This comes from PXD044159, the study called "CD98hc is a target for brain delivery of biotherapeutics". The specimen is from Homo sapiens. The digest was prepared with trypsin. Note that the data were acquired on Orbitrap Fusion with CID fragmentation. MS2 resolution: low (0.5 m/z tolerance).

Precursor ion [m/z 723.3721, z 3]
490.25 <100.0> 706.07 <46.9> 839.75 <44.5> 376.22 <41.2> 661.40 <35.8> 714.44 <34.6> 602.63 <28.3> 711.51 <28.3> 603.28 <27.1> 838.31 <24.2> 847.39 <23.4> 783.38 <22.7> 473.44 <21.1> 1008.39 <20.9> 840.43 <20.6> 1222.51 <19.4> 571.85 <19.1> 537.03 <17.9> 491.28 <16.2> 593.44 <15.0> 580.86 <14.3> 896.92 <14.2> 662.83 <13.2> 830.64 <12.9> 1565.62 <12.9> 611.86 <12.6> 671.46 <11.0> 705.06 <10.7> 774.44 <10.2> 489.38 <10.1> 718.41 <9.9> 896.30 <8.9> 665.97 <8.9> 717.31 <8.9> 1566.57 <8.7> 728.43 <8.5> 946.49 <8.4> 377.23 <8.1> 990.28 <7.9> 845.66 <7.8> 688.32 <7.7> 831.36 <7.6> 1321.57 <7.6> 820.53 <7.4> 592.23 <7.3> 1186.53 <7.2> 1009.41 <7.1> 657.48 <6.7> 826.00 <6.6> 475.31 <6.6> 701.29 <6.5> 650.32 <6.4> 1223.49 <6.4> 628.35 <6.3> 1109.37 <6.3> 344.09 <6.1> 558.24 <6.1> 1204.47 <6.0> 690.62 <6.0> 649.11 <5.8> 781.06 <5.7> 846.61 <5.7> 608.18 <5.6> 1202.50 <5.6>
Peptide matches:
1) M[Oxidation]TDIMTEGITIVEDINK[TMT6plex] (moderate)
2) MTDIM[Oxidation]TEGITIVEDINK[TMT6plex] (very low)
Localization is not certain.
Organism: Homo sapiens
Observed mass: 2167.094 Da
Peak labels, assuming the first: 376.22 y1; 377.23 y1 M+1; 490.25 y2; 491.28 y2 M+1; 571.85 y8-H2O++; 580.86 y8++; 602.63 b11-H2O++; 603.28 y3; 608.18 b5; 611.86 b11++; 628.35 y9-H2O++; 661.40 b12++; 665.97 y10++; 701.29 y4-NH3; 718.41 y4; 774.44 b14-H2O++; 781.06 y12++; 783.38 b14++; 838.31 b7; 839.75 b15++; 847.39 y5; 896.92 b16++; 946.49 y6; 990.28 b9-H2O; 1008.39 b9; 1009.41 b9 M+1; 1109.37 b10; 1204.47 b11-H2O; 1222.51 b11; 1223.49 b11 M+1; 1321.57 b12; 1565.62 b14; 1566.57 b14 M+1